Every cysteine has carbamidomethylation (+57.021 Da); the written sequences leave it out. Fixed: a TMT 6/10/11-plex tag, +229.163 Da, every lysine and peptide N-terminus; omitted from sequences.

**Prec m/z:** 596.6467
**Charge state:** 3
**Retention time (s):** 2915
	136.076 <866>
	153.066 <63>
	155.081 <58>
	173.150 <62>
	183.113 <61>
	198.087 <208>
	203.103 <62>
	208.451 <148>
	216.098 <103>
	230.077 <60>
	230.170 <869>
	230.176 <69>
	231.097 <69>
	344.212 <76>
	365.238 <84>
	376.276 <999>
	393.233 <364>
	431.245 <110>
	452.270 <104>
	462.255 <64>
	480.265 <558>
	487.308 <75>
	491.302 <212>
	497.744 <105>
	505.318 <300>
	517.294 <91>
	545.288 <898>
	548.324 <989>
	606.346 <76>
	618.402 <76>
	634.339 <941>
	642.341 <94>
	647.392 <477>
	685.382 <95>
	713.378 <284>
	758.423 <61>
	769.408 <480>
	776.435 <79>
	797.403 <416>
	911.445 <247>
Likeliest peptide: YSPGYNTEVGDK
P(correct): 99%
Chemical formula: C74[13C]8H124N16[15N]2O26; Matched intensity: 76%; Bonds covered: 10 of 11; Measured neutral mass: 1786.918 Da; Order taken from the database: P3-G4
Matched peaks: immonium Y 136.08; internal PG 155.08; internal NT-H2O 198.09; internal TE-CO 203.10; internal NT 216.10; cleaved tag 230.17; internal TE 231.10; a1+ 365.24; y1+ 376.28; b1+ 393.23; a2+ 452.27; b2-H2O+ 462.26; b2+ 480.27; y2+ 491.30; y3+ 548.32; a4+ 606.35; b4+ 634.34; y4+ 647.39; y5-H2O+ 758.42; a5+ 769.41; y5+ 776.44; b5+ 797.40; b6+ 911.45

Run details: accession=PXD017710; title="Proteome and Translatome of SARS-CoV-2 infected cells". This one is from Homo sapiens. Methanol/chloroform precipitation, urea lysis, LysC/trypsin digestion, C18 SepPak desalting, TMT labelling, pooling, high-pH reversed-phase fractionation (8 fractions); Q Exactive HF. Sample conditions: run type: fraction series; material: cells; fraction: 2. Digestion: trypsin. MS instrument: Q Exactive HF | fragmentation: HCD.